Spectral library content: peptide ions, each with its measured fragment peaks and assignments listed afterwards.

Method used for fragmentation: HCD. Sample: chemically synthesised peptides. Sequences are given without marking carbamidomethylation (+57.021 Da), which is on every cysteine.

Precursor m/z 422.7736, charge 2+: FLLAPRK
120.081 24 immonium F
185.129 1 LA internal
199.180 1 LL-CO internal
227.175 1 LL internal
233.165 64 a2
261.160 31 b2
272.171 1
292.697 8 y5++
343.208 2
349.239 11 y6++
374.243 4 b3
383.240 1 y3-NH3
400.266 15 y3
456.293 8
471.304 30 y4
567.362 1 y5-NH3
584.387 100 y5
697.472 8 y6
Chance of being right: 0.98